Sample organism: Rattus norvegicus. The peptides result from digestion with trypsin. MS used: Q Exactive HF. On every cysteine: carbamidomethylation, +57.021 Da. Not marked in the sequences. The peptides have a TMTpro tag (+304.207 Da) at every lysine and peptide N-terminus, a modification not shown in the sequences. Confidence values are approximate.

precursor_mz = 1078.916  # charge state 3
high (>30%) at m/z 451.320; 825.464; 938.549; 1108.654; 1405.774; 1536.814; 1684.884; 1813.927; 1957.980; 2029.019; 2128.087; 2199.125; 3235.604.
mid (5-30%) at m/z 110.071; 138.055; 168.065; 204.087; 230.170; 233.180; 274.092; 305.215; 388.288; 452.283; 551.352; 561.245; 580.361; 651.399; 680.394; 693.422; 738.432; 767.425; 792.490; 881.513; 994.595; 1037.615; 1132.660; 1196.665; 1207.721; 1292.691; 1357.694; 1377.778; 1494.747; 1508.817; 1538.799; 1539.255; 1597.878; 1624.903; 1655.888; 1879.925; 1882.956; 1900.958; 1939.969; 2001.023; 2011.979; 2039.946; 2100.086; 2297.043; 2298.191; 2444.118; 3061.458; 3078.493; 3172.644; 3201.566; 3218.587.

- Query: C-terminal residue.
  Lysine, symbol K.

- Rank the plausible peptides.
  HKEECLMFESGAVAVLSSAEK
Conf.: high, 99%

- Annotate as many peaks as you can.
  451.320 = y1; 580.361 = y2; 651.399 = y3; 738.432 = y4; 825.464 = y5; 938.549 = y6; 1037.615 = y7; 1108.654 = y8; 1207.721 = y9; 1132.660 = b4; 1292.691 = b5; 1405.774 = b6; 1536.814 = b7; 767.425 = y13-H2O^2; 1939.969 = b11-NH3; 1377.778 = a6; 1508.817 = a7; 110.071 = imm(H); 305.215 = whole tag
Another precursor seems to contribute: FVESILSNNTTDDHCQEFVNQK, charge 3, m/z 1078.54; its peaks: 551.352 = b2; 680.394 = b3; 693.422 = y3; 792.490 = y4; 1196.665 = y7; 2039.946 = y14